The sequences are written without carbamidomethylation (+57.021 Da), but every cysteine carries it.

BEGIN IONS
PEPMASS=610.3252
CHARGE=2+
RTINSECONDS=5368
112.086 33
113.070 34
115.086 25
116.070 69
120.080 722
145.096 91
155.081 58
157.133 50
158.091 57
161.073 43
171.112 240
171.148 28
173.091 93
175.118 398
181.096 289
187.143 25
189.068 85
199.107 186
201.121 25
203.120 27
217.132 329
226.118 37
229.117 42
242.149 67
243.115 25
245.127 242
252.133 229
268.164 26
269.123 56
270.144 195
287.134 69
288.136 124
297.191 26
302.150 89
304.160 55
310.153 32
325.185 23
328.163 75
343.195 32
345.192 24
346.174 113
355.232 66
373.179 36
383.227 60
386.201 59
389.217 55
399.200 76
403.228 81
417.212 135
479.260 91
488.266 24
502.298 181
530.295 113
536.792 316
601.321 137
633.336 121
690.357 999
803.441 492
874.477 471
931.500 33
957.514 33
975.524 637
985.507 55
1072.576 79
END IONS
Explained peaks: y1+ 175.118, y2+ 304.160, y3+ 403.228, y4+ 502.298, y5+ 633.336, y6+ 690.357, y7+ 803.441, y8+ 874.477, y9+ 975.524, y9++ 488.266, y10+ 1072.576, y10++ 536.792, b2+ 245.127, b3+ 346.174, b4+ 417.212, b5+ 530.295, y1-NH3+ 158.091, y2-NH3+ 287.134, y3-NH3+ 386.201, y9-H2O+ 957.514, y9-H2O++ 479.260, b3-H2O+ 328.163, b4-H2O+ 399.200, a2+ 217.132, a4+ 389.217, p-H2O++ 601.321, int. TA-CO 145.096, int. TA-H2O 155.081, int. GM-CO 161.073, int. IG 171.112, int. TA 173.091, int. PT-H2O 181.096, int. GM 189.068, int. PT 199.107, int. VE-CO 201.121, int. VE 229.117, int. AIG 242.149, int. PTA-H2O 252.133, int. PTA 270.144, int. GMV 288.136, int. IGM 302.150, int. TAIG 343.195, int. PTAI 383.227, imm(R-NH3) 112.086, imm(F) 120.080
ID: FPTAIGMVVER
Assignment confidence: 99%
Modifications: none; Calculated mass: 1218.6431 Da; Intensity explained: 92%; Protein: Actin-like protein 6A (ACTL6A, O96019); Position in protein: 37-47; Species: Homo sapiens; Termini: one end was not made by the enzyme; Stretches of unproven order: none

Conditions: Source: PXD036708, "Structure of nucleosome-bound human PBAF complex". Sample source (organism): Homo sapiens. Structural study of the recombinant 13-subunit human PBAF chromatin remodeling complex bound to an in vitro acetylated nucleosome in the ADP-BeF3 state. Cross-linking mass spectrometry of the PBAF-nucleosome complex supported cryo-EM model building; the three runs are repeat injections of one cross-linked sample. The sample: strain: Expi293F; material: purified recombinant PBAF complex bound to acetylated nucleosome; treatment: DSS cross-linking with ADP-BeF3. Proteins were proteolysed with trypsin. Fragment spectra were generated by HCD and measured on Q Exactive.